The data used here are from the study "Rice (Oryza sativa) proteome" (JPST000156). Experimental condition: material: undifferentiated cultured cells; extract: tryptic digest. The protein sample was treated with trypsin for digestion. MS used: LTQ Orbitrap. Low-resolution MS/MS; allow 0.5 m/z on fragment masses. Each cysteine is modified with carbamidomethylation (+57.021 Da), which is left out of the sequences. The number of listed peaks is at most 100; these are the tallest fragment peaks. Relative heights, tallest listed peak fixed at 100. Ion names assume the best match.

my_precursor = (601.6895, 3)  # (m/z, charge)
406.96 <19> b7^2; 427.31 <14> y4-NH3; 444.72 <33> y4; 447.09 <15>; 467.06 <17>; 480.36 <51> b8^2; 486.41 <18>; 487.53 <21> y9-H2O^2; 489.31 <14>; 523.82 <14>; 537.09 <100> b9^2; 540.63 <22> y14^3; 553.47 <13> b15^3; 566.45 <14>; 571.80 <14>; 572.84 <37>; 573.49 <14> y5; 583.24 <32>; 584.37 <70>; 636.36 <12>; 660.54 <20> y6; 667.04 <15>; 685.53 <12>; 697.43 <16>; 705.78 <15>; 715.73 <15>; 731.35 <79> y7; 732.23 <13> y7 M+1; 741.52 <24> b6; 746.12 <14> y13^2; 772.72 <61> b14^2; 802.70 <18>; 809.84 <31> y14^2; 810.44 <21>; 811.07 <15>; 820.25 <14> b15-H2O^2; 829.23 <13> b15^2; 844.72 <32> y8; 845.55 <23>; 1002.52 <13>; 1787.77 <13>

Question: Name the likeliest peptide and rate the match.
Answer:
1) LAKKYHAFLASEAIIK (0.99)

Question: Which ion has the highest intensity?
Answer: Ion: b9^2. m/z: 537.09. Corresponds to the first 9 residues (LAKKYHAFL), charge 2+.

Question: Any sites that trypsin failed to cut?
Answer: Cleavage did not occur after K3 and K4; the total is 2.